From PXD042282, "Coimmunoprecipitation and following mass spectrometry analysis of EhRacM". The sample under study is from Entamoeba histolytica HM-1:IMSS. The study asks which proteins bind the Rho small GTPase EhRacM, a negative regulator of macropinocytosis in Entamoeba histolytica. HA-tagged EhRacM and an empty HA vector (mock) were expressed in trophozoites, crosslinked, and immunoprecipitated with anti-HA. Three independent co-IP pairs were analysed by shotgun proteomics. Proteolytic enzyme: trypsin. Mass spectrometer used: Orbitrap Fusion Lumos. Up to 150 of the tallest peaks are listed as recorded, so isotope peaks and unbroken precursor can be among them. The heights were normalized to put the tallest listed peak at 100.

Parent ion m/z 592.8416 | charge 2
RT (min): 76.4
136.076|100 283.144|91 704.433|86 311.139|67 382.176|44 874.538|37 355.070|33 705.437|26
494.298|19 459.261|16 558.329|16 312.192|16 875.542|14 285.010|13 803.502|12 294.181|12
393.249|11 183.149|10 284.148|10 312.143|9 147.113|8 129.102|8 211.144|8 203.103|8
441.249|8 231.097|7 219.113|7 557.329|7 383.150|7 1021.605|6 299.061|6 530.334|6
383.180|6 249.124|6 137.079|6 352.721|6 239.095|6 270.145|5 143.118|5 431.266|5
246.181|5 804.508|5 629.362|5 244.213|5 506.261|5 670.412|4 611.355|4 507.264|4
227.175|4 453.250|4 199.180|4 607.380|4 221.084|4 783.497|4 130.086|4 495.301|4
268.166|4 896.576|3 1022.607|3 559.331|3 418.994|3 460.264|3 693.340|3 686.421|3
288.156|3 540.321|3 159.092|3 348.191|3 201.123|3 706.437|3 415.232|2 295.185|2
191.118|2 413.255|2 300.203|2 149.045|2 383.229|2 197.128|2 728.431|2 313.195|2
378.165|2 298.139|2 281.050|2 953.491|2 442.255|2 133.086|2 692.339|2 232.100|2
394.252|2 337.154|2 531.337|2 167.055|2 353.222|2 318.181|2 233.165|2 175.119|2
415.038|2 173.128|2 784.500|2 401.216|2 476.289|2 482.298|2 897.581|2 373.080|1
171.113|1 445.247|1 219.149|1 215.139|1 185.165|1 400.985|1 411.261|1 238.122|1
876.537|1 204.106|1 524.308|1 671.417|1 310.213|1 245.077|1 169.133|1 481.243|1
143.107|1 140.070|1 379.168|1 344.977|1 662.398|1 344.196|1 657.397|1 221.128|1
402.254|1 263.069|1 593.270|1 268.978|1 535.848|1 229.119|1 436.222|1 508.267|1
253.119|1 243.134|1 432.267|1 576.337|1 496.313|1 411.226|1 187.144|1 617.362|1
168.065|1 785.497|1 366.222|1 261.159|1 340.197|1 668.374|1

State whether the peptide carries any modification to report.
No.

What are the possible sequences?
YFAVPITFVK, firm, 99%

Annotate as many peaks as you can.
y1-H2O = 129.10 | y1-NH3 = 130.09 | imm Y = 136.08 | imm Y 13C = 137.08 | int. AV-CO = 143.12 | y1 = 147.11 | int. VP-CO = 169.13 | int. AV = 171.11 | int. PI-CO = 183.15 | int. IT-CO = 187.14 | int. FA-CO = 191.12 | int. VP = 197.13 | int. PI = 211.14 | int. IT = 215.14 | int. FA = 219.11 | int. TF-CO = 221.13 | y2 = 246.18 | int. TF = 249.12 | int. AVP = 268.17 | a2 = 283.14 | a2 13C = 284.15 | int. PIT-H2O = 294.18 | int. PIT-H2O 13C = 295.19 | int. VPI = 310.21 | b2 = 311.14 | b2 13C = 312.14 | int. PIT = 312.19 | int. PIT 13C = 313.20 | int. FAV = 318.18 | int. TFV = 348.19 | y6(2+) = 352.72 | y6(2+) 13C = 353.22 | b3 = 382.18 | b3 13C = 383.18 | y3 = 393.25 | y3 13C = 394.25 | y7(2+) = 402.25 | int. VPIT = 411.26 | int. FAVP = 415.23 | a4 = 453.25 | int. PITF = 459.26 | int. PITF 13C = 460.26 | y4-H2O = 476.29 | b4 = 481.24 | y4 = 494.30 | y4 13C = 495.30 | int. PITFV = 558.33 | int. PITFV 13C = 559.33 | y5 = 607.38 | y6-H2O = 686.42 | y6 = 704.43 | y6 13C = 705.44 | y6 13C2 = 706.44 | y7 = 803.50 | y7 13C = 804.51 | y8 = 874.54 | y8 13C = 875.54 | y9 = 1021.61 | y9 13C = 1022.61